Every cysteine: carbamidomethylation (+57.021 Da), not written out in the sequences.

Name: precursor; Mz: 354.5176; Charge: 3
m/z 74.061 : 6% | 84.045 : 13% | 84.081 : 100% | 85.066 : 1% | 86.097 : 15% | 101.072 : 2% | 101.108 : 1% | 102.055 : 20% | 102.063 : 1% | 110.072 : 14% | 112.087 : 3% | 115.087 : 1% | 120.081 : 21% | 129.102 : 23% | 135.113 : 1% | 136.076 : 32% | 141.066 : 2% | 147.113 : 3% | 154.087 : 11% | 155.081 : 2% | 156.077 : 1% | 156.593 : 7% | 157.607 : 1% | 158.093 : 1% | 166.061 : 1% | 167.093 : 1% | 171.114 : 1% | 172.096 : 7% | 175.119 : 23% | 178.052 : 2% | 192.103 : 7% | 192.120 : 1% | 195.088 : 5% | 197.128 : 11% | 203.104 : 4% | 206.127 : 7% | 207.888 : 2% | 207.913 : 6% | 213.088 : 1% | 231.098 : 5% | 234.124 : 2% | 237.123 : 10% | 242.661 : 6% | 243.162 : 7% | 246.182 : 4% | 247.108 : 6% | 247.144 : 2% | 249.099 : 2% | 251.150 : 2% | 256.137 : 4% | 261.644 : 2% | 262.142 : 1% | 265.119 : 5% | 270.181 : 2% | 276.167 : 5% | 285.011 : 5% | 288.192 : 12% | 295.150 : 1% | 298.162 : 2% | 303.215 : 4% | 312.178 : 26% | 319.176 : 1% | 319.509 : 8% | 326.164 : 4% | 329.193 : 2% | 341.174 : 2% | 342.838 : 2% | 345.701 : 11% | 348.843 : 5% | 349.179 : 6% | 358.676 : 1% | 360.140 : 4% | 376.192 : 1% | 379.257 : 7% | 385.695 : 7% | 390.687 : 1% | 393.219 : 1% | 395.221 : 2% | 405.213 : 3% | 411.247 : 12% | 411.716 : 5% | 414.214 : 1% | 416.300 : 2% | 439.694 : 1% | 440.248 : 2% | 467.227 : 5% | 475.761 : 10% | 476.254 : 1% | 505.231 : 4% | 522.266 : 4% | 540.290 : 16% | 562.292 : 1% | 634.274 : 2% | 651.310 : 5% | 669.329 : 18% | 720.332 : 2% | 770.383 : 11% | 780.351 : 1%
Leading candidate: KYTEEVHR
Confidence in the match: 0.99
Molecular formula: C46H72N14O15 | Precursor error: +0.8 ppm | Bond coverage: 7 of 7 | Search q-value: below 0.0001 | Protein: Glutamate synthase (NADPH/NADH) large chain (RAM_11740, A0A9R0NUF9) | Position in protein: 842-849 | Species: Amycolatopsis mediterranei | Neutral mass: 1060.531 Da | Residues whose order the peaks leave open: none
Assignments: 175.119 -> y1, 312.178 -> y2, 156.593 -> y2++, 411.247 -> y3, 206.127 -> y3++, 540.290 -> y4, 669.329 -> y5, 770.383 -> y6, 385.695 -> y6++, 467.227 -> y7++, 393.219 -> b3, 158.093 -> y1-NH3, 295.150 -> y2-NH3, 261.644 -> y4-H2O++, 326.164 -> y5-H2O++, 376.192 -> b3-NH3, 505.231 -> b4-NH3, 634.274 -> b5-NH3, 101.108 -> a1, 348.843 -> p-NH3+++, 360.140 -> internal TEE, 74.061 -> imm. T, 84.045 -> imm. E-H2O, 84.081 -> imm. K-NH3, 102.055 -> imm. E, 110.072 -> imm. H, 112.087 -> imm. R-NH3, 136.076 -> imm. Y, 349.179 -> p-NH3+++ isotope

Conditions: The sample is from Amycolatopsis mediterranei S699. Sample conditions: material: cells. The peptides result from digestion with trypsin. The mass spectrometer was Q Exactive.